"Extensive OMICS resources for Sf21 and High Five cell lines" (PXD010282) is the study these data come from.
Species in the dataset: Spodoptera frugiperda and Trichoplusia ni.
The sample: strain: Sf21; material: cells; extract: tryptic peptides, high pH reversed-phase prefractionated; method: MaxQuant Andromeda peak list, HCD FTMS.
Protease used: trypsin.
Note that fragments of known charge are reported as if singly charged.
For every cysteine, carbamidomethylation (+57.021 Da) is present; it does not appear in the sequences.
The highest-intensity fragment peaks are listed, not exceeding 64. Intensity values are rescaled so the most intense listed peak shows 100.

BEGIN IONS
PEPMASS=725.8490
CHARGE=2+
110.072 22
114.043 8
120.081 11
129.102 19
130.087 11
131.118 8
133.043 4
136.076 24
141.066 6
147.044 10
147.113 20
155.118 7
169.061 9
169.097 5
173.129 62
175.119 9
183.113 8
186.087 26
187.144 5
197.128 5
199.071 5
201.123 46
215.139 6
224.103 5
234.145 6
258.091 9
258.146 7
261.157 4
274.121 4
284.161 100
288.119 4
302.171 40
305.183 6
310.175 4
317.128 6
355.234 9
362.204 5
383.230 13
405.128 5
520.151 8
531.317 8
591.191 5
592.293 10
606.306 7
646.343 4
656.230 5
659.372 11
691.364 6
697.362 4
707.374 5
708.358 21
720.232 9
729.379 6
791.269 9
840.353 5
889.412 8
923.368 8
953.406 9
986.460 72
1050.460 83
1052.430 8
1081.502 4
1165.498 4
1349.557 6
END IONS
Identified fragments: {"y1-H2O": 129.102, "y1-NH3": 130.087, "C(cam) immonium": 133.043, "y1": 147.113, "a2": 173.129, "b2-H2O": 183.113, "internal-LT-CO": 187.144, "internal-VP": 197.128, "b2": 201.123, "internal-LT": 215.139, "internal-PC": 258.091, "b3-H2O": 284.161, "b3": 302.171, "b4-H2O": 383.230, "internal-PCM[+15.9949]": 405.128, "internal-PCM[+15.9949]D": 520.151, "y5": 531.317, "internal-PCM[+15.9949]DA": 591.191, "y6": 646.343, "internal-PCM[+15.9949]DAE": 720.232, "y7-CH4SO": 729.379, "y8-CH4SO": 889.412, "y8": 953.406, "y9-CH4SO": 986.460, "y9": 1050.460}
Ranking:
#1 SLTVPCM[+15.9949]DAEALK (very high)
Calculated mass: 1449.6844 Da; Intensity explained: 63%; Backbone bonds with an ion: 7 of 12; Residues whose order the peaks leave open: S1-L2, C6-M7, A9-L12